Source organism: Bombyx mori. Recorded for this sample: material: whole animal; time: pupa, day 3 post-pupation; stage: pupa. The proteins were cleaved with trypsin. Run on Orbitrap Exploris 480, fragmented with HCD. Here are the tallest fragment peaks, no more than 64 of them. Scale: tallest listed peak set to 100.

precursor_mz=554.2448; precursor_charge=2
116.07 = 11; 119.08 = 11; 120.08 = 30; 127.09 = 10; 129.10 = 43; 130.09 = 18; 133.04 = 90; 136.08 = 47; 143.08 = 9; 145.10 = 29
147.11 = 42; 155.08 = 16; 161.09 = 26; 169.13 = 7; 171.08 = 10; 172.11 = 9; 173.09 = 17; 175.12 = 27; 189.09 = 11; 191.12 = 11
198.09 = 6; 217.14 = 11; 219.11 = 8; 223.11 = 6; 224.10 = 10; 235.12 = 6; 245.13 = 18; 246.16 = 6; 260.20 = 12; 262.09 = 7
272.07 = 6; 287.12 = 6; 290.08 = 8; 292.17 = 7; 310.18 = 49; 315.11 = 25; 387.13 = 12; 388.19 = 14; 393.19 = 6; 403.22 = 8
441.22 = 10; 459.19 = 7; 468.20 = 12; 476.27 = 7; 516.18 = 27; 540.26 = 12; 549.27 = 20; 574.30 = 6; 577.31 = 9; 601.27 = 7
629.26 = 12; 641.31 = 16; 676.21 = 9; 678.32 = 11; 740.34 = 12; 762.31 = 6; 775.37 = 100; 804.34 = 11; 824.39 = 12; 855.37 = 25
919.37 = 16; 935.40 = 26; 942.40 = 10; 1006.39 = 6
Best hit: ATC[+57.0215]PEC[+57.0215]EIK (99%)
Formula: C44H74N12O17S2
Theoretical neutral mass: 1106.4736 Da
Precursor mass error: +1.3 ppm
Matched intensity: 49%
Peak identities: 129.10 -> y1-H2O, 130.09 -> y1-NH3, 133.04 -> immonium C(cam), 145.10 -> a2, 147.11 -> y1, 155.08 -> b2-H2O, 173.09 -> b2, 260.20 -> y2, 315.11 -> b3-H2O, 387.13 -> C[+57.0215]PE internal, 388.19 -> y6++, 459.19 -> y7-H2O++, 468.20 -> y7++, 516.18 -> PEC[+57.0215]E internal, 549.27 -> y4, 629.26 -> PEC[+57.0215]EI internal, 678.32 -> y5, 775.37 -> y6, 935.40 -> y7